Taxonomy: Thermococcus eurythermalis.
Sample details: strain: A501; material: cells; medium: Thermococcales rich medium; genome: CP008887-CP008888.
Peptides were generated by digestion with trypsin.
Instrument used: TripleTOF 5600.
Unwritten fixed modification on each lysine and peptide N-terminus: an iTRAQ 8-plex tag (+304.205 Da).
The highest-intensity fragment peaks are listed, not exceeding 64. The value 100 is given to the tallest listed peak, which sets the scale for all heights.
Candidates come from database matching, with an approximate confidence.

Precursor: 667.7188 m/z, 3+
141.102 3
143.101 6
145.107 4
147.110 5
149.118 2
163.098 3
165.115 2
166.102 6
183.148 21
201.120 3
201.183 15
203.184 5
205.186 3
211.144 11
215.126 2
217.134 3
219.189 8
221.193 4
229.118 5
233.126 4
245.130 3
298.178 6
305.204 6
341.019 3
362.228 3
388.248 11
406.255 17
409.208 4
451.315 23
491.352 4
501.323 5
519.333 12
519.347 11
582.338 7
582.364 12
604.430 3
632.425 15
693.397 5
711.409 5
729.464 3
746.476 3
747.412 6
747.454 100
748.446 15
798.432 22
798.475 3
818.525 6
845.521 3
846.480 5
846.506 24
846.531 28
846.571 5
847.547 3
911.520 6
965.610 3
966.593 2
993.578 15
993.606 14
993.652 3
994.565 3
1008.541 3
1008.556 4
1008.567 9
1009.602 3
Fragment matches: 747.454 (b4) | 846.531 (b5) | 451.315 (y1) | 798.432 (y4) | 183.148 (PL-CO internal) | 406.255 (b1) | 632.425 (b3) | 993.606 (b6) | 582.364 (y2) | 519.347 (b2) | 211.144 (PL internal) | 1008.567 (y6) | 911.520 (y5) | 818.525 (a5) | 298.178 (PLS internal) | 711.409 (y3) | 229.118 (LD internal) | 693.397 (y3-H2O) | 491.352 (a2) | 217.134 (FP-CO internal) | 245.130 (FP internal) | 604.430 (a3)
Assignment: TLLDVFPLSEMK - confident
Chemical formula: C78[13C]14H153N19[15N]2O25S
Precursor error: -6.6 ppm
Matched intensity: 58%
Bond coverage: 11 of 11
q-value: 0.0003
Organism: Thermococcus eurythermalis